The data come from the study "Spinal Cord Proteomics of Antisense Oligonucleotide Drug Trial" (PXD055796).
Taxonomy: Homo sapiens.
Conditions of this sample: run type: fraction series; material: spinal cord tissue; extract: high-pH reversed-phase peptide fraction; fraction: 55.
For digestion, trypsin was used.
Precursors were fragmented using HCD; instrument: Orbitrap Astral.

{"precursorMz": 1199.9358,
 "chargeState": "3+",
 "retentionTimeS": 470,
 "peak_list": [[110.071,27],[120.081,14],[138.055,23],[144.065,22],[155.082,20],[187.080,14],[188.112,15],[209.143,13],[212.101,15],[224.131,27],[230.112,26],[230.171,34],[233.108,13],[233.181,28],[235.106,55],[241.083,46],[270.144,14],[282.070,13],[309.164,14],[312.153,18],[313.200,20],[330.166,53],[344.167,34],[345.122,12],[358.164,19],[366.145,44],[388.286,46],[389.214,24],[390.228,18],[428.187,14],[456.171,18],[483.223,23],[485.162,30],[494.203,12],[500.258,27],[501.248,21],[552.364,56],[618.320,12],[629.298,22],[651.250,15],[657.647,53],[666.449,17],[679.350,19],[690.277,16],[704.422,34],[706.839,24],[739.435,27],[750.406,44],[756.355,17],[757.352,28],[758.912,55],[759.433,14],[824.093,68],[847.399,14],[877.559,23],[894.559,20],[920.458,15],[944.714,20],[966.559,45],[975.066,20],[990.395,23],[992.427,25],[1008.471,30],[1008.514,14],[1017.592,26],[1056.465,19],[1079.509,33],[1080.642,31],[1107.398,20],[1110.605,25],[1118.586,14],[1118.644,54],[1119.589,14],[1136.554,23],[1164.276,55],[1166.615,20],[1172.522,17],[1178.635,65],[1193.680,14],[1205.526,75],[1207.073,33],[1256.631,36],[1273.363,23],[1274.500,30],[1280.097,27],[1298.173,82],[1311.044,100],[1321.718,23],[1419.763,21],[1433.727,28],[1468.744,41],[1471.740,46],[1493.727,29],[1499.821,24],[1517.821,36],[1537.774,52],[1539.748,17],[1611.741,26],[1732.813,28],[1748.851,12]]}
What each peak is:
552.364 → y2
894.559 → y5
1193.680 → y8
1419.763 → y10
758.912 → y11++
975.066 → y12++
1298.173 → y18++
144.065 → b1
358.164 → b3
1499.821 → y11-NH3
750.406 → y11-NH3++
966.559 → y12-NH3++
241.083 → b2-H2O
756.355 → b7-H2O
1280.097 → b21-NH3++
330.166 → a3
270.144 → int PAT
312.153 → int DVP
428.187 → int NGQQ
120.081 → Imm-F
Top hit: (ac)-TDVPATFTQAEC(cam)NGDK(tmtpro)PPENGQQTITK(tmtpro) (0.90)
Modifications: acetylation on the N-terminus, carbamidomethylation on C12, a TMTpro tag on K16 and a TMTpro tag on K27
Molecular formula: C141[13C]14H247N37[15N]4O54S
Calculated monoisotopic mass: 3596.7914 Da
Precursor mass error: -1.6 ppm
Matched intensity: 22%
Cleavages seen: 9 of 26
Protein: Ermin (ERMN, Q8TAM6)
Residues: 2-28
Measured neutral mass: 3596.786 Da
Residues the ladder does not order: D2-V3, P4-Q9, A10-D15, P18-E19, N20-Q22, Q23-I25, T26-K27